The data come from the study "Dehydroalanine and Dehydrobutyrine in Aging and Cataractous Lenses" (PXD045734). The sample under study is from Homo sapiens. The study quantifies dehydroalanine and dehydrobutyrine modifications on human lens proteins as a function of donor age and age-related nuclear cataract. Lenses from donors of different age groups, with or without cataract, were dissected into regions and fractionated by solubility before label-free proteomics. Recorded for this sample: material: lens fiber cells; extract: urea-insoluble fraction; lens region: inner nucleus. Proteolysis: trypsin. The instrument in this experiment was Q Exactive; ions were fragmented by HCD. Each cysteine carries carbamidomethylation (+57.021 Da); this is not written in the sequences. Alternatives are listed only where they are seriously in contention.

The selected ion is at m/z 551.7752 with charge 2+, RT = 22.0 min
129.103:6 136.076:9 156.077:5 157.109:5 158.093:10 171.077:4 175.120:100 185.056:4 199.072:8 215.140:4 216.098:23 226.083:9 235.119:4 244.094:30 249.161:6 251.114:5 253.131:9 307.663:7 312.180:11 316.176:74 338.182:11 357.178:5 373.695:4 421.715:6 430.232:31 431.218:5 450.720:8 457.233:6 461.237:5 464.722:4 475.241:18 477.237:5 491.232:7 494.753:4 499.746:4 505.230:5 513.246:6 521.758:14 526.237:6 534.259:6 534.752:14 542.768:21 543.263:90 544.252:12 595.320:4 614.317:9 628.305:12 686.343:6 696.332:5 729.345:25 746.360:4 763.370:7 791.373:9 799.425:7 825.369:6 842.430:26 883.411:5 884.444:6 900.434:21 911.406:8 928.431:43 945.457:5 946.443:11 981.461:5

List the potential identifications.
{"NELDRYHR": 0.99}

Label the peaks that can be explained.
136.076 [imm. Y], 157.109 [y1-H2O], 158.093 [y1-NH3], 175.120 [y1], 216.098 [a2], 226.083 [b2-H2O], 244.094 [b2], 307.663 [y4-NH3++], 312.180 [y2], 316.176 [y4++], 357.178 [b3], 373.695 [y5++], 421.715 [y6-NH3++], 430.232 [y6++], 457.233 [y3-H2O], 464.722 [b7++], 475.241 [y3], 494.753 [y7++], 542.768 [precursor-H2O++], 543.263 [precursor-NH3++], 614.317 [y4-NH3], 628.305 [b5], 729.345 [y5-NH3], 791.373 [b6], 842.430 [y6-NH3], 900.434 [a7], 911.406 [b7-NH3], 928.431 [b7]

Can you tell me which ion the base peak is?
Identity of m/z 175.120: y1 - the last residue (R), charge 1+.

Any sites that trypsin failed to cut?
The peptide has 1, after R5.

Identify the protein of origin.
Filensin (BFSP1, Q12934), residues 304 to 311.